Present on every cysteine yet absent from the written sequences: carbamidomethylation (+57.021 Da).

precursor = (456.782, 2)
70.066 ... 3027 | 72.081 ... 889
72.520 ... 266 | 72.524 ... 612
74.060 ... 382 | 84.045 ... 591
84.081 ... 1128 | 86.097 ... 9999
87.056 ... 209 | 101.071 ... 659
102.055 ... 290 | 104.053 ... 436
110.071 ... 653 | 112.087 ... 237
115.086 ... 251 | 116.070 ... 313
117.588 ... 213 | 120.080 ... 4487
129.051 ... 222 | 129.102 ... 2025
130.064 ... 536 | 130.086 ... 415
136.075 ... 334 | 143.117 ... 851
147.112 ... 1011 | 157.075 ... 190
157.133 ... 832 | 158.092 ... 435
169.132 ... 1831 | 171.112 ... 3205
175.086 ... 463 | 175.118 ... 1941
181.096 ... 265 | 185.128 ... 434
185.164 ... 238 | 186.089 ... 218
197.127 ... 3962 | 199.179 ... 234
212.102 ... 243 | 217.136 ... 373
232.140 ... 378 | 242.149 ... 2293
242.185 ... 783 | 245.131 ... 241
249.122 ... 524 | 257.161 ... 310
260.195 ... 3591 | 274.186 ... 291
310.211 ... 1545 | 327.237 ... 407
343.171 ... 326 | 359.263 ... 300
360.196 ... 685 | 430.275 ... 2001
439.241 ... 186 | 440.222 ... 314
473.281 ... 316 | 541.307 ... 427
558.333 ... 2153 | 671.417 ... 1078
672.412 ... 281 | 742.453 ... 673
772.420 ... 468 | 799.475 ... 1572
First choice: LGALQGVVR (confident, 99%)
Modifications: none
Elemental formula: C40H73N13O11
Backbone bonds with an ion: 7 of 8
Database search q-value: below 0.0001
Source protein: Chromosome partition protein Smc (smc, A0A0K2G869)
Measured neutral mass: 911.549 Da
Order not shown by the fragments: G6-V7
Annotation:
70.066 ... 3027 ? | 72.081 ... 889 immonium V
72.520 ... 266 ? | 72.524 ... 612 ?
74.060 ... 382 ? | 84.045 ... 591 immonium Q-NH3
84.081 ... 1128 ? | 86.097 ... 9999 immonium L/I
87.056 ... 209 ? | 101.071 ... 659 immonium Q
102.055 ... 290 ? | 104.053 ... 436 ?
110.071 ... 653 ? | 112.087 ... 237 immonium R-NH3
115.086 ... 251 ? | 116.070 ... 313 ?
117.588 ... 213 ? | 120.080 ... 4487 ?
129.051 ... 222 ? | 129.102 ... 2025 ?
130.064 ... 536 ? | 130.086 ... 415 ?
136.075 ... 334 ? | 143.117 ... 851 a2
147.112 ... 1011 ? | 157.075 ... 190 ?
157.133 ... 832 AL-CO internal | 158.092 ... 435 y1-NH3
169.132 ... 1831 ? | 171.112 ... 3205 b2
175.086 ... 463 ? | 175.118 ... 1941 y1
181.096 ... 265 ? | 185.128 ... 434 AL internal
185.164 ... 238 ? | 186.089 ... 218 ?
197.127 ... 3962 ? | 199.179 ... 234 ?
212.102 ... 243 ? | 217.136 ... 373 ?
232.140 ... 378 ? | 242.149 ... 2293 b3
242.185 ... 783 ? | 245.131 ... 241 ?
249.122 ... 524 ? | 257.161 ... 310 y2-NH3
260.195 ... 3591 ? | 274.186 ... 291 y2
310.211 ... 1545 ? | 327.237 ... 407 ?
343.171 ... 326 ? | 359.263 ... 300 ?
360.196 ... 685 ? | 430.275 ... 2001 y4
439.241 ... 186 ? | 440.222 ... 314 ?
473.281 ... 316 ? | 541.307 ... 427 y5-NH3
558.333 ... 2153 y5 | 671.417 ... 1078 y6
672.412 ... 281 ? | 742.453 ... 673 y7
772.420 ... 468 ? | 799.475 ... 1572 y8

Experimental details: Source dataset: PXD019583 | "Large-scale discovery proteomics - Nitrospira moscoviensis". The analysed material came from Nitrospira moscoviensis. The sample: run type: fraction series; strain: M-1; genome: NZ_CP011801.1; material: cells; medium: NOB mineral salts medium with nitrite; setting: membrane bioreactor, steady state; extract: soluble protein fraction, high pH reversed-phase fractionated; fraction: high pH fraction 6. The proteins had been digested by trypsin. Tandem mass spectra were obtained on Q Exactive.